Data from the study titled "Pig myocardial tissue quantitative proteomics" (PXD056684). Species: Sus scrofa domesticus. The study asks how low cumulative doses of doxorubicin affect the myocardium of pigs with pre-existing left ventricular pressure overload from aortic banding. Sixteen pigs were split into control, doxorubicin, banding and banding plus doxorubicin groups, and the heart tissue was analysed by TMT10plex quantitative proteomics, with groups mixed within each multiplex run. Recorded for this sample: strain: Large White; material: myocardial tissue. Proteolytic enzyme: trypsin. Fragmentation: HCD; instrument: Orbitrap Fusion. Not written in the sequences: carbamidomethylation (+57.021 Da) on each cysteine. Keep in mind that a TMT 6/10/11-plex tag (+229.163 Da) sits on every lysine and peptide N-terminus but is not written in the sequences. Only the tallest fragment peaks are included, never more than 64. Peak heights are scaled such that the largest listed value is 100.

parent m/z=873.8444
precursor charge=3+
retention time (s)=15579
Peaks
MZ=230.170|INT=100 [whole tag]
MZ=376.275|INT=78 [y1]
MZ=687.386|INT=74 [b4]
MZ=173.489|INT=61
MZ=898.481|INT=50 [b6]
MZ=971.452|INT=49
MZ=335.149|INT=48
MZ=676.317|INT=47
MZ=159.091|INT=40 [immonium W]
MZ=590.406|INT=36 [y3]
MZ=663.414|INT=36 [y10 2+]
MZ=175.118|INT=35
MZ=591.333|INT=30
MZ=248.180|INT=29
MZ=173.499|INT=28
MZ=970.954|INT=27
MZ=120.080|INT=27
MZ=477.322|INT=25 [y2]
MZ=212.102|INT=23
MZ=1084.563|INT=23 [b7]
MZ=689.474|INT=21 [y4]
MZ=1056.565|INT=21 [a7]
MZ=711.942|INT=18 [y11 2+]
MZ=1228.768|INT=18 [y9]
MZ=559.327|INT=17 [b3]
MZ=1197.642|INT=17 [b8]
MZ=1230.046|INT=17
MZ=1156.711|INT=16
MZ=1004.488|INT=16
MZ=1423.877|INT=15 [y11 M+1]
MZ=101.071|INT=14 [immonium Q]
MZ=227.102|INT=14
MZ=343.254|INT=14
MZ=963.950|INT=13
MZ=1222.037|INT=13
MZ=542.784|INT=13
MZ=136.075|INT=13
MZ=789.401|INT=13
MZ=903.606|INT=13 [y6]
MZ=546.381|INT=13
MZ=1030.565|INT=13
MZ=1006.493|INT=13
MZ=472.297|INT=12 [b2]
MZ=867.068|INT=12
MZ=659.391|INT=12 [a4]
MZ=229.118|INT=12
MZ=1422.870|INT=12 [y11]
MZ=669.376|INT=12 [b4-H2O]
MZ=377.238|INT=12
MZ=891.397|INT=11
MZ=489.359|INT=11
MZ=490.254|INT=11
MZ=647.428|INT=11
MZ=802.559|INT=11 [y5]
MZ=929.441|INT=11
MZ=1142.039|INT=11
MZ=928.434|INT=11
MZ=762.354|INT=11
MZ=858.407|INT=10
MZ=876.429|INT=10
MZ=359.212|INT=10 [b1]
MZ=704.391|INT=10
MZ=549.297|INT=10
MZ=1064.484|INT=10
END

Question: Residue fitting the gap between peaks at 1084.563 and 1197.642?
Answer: Subtraction gives 113.079, which matches the residue mass of leucine or isoleucine (L/I) (113.084).

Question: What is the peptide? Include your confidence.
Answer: EISQPNWIPPPEVTLVLTK [0.99]